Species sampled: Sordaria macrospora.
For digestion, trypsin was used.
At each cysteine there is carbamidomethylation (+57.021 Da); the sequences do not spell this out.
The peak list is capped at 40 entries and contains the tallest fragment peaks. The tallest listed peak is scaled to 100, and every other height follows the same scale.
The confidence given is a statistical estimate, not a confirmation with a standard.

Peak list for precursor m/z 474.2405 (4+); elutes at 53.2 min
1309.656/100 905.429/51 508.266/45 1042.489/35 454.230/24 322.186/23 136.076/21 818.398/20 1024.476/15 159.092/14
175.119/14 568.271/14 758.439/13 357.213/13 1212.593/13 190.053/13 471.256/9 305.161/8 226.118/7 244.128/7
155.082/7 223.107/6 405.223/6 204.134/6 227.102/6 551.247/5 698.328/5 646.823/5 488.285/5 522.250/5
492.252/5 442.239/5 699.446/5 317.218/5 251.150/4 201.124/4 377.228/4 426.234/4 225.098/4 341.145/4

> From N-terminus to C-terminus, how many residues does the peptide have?
15 amino acid residues.

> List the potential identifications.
{"KDLNNPGIHSYFWFR": 0.99}

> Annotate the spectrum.
Imm-Y = 136.08; int PG = 155.08; Imm-W = 159.09; y1 = 175.12; int HS = 225.10; b2-H2O = 226.12; b2-NH3 = 227.10; b2 = 244.13; int IH = 251.15; y2-NH3 = 305.16; y2 = 322.19; b3 = 357.21; int PGIH = 405.22; b4-NH3 = 454.23; b4 = 471.26; int PGIHS = 492.25; y3 = 508.27; b5-NH3 = 568.27; y5 = 818.40; y6 = 905.43; y7-H2O = 1024.48; y7 = 1042.49; y9 = 1212.59; y10 = 1309.66

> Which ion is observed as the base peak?
That peak, m/z 1309.656, is y10: the last 10 residues (PGIHSYFWFR), charge 1+.